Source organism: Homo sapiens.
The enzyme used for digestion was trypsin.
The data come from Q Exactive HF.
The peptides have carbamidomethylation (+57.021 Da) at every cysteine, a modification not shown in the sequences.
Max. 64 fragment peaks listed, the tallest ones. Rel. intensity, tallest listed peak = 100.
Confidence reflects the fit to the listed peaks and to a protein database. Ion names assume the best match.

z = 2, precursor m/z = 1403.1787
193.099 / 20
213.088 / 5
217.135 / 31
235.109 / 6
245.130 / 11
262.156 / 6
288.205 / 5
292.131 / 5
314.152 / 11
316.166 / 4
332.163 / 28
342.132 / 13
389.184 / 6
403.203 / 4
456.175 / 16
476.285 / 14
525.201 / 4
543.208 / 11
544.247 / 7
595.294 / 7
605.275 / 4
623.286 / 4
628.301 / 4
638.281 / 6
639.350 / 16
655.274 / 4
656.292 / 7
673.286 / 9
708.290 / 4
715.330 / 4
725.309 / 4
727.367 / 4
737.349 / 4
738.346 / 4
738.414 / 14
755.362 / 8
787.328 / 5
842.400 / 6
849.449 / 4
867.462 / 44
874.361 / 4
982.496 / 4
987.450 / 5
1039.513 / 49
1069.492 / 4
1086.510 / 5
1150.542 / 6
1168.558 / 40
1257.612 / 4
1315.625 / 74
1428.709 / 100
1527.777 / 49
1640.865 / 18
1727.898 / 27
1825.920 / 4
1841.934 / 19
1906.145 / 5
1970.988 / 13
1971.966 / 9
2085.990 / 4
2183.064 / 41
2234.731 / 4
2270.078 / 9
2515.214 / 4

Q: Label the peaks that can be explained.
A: {"a2+": 193.099, "PD internal": 213.088, "PF-CO internal": 217.135, "YA internal": 235.109, "PF internal": 245.130, "y2+": 288.205, "b3+": 292.131, "APF internal": 316.166, "YAP internal": 332.163, "PDE internal": 342.132, "b4+": 389.184, "APFS internal": 403.203, "PDEN internal": 456.175, "y4+": 476.285, "PDENS internal": 543.208, "PFSPD internal": 544.247, "a6+": 595.294, "b6-H2O+": 605.275, "b6+": 623.286, "y5+": 639.350, "PDENSL internal": 656.292, "PFSPDE internal": 673.286, "y6+": 738.414, "y7-H2O+": 849.449, "y7+": 867.462, "y8+": 982.496, "y9+": 1039.513, "y10-H2O+": 1150.542, "y10+": 1168.558, "y22++": 1257.612, "y11+": 1315.625, "y12+": 1428.709, "y13+": 1527.777, "y14+": 1640.865, "y15+": 1727.898, "y16+": 1841.934, "y17+": 1970.988, "y19+": 2183.064, "y20+": 2270.078}

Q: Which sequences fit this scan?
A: GYAPFSPDENSLVLFEGDEVYSTIR
Match probability: 0.99
Could also be: none